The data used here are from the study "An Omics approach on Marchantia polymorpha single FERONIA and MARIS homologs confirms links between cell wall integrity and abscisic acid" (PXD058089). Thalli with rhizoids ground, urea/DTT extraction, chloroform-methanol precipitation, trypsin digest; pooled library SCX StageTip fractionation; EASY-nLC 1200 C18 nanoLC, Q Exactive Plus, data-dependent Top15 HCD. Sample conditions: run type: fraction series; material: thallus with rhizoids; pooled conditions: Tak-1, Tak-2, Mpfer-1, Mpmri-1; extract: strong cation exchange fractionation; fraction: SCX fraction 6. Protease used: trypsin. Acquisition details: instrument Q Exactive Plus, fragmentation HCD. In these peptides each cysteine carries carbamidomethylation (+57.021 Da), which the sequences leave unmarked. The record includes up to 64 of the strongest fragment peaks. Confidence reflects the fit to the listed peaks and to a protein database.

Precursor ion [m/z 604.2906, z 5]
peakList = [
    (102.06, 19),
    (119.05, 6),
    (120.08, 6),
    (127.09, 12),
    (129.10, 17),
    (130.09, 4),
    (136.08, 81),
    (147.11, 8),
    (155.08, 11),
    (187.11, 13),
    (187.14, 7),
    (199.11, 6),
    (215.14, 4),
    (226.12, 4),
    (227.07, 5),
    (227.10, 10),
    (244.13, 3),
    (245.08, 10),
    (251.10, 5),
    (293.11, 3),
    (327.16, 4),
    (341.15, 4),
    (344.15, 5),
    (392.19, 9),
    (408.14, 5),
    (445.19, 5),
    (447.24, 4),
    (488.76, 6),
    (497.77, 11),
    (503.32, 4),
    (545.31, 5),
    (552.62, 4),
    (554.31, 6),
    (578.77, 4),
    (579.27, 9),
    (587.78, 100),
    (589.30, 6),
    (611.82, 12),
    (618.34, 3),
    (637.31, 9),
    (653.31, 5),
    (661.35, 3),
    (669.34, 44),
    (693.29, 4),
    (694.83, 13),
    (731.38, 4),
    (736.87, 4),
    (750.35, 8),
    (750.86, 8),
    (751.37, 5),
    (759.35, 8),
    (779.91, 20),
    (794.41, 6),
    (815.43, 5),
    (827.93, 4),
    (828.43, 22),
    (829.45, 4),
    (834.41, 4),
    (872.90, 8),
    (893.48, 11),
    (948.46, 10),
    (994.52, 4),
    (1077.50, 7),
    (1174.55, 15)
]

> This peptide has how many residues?
26 amino acid residues.

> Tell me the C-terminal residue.
Lysine, i.e. K.

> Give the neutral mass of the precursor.
3016.417 Da, calculated as (m/z − 1.00728) × 5.

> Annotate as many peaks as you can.
y1 +K at 147.11; y4 +DLK at 503.32; y5 +D at 618.34; y7 +SE at 834.41; y8 +N at 948.46; y9 +E at 1077.50; y10 +P at 1174.55; y10^2+ at 587.78; y10^3+ at 392.19; y11^2+ +V at 637.31; y12^2+ +D at 694.83; y13^2+ +E at 759.35; b2 +DK at 244.13; b7 at 794.41; b8 +V at 893.48; b8^2+ at 447.24; b9 +T at 994.52; b9^2+ at 497.77; b10^2+ +I at 554.31; b11^2+ +D at 611.82; b12^2+ +D at 669.34; b13^2+ +Y at 750.86; b15^2+ +ED at 872.90; y1-H2O at 129.10; y1-NH3 at 130.09; y10-H2O^2+ at 578.77; y10-NH3^2+ at 579.27; y13-H2O^2+ at 750.35; b2-H2O at 226.12; b2-NH3 at 227.10; b9-H2O^2+ at 488.76; b10-H2O^2+ at 545.31; TI-CO internal at 187.14; TI internal at 215.14; ED-H2O internal at 227.07; ED internal at 245.08; YE internal at 293.11; PEN internal at 341.15; IDD internal at 344.15; DYE internal at 408.14; TIDD internal at 445.19; Imm-E at 102.06; Imm-Y at 136.08

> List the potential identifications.
DKLNSHVVTIDDYEDVPENSEDDLKK
Est. probability: 0.99
Close rivals: none in contention

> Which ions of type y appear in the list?
y1, y4, y5, y7, y8, y9, y10, y11, y12 and y13.